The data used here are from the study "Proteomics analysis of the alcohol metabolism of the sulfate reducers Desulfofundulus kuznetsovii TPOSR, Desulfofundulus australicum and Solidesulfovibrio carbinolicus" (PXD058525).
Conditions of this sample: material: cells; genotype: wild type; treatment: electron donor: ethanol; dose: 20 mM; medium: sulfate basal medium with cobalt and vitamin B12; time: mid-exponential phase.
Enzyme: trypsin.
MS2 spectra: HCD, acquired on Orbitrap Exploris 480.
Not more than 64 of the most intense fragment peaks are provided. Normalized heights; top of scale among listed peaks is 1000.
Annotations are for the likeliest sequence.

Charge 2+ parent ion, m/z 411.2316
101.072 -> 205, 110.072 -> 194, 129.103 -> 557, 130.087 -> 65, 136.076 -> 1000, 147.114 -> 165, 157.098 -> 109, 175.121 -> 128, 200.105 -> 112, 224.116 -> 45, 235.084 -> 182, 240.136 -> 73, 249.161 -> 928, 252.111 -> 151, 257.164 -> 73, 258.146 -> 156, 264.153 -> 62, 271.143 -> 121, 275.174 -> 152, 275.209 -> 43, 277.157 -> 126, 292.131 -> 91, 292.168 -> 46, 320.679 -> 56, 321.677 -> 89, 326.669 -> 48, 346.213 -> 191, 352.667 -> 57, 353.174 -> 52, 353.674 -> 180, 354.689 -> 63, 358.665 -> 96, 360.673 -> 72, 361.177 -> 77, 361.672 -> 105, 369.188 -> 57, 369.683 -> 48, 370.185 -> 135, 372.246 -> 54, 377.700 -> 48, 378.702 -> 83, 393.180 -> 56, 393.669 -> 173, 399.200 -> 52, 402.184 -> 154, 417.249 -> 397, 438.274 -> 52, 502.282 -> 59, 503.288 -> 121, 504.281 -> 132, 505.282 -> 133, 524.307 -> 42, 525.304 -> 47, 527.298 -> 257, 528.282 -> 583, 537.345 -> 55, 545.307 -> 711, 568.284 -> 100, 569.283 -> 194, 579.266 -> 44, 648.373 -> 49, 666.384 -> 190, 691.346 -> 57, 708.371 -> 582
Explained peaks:
imm(Y) 136.076
a2 249.161
y5 545.307
y5-NH3 528.282
y6 708.371
y1-H2O 129.103
y4 417.249
imm(Q) 101.072
y3 346.213
y1 147.114
y2-NH3 258.146
y2 275.174
b2 277.157
internal QAA 271.143
internal QA 200.105
internal YQ 292.131
y2-H2O 257.164
y1-NH3 130.087
y6²⁺ 354.689
y6-NH3 691.346
internal QAAQ 399.200
Top hit: LYQAAQK
Est. probability: 99%
Mods: none; Theoretical neutral mass: 820.4443 Da; Precursor mass error: +5.3 ppm; Explained intensity: 61%; Backbone bonds with an ion: 6 of 6; Source protein: Uncharacterized protein (C3Y92_05035, A0A4P6HZ39); Residues: 73-79; Measured neutral mass: 820.449 Da; Order taken from the database: none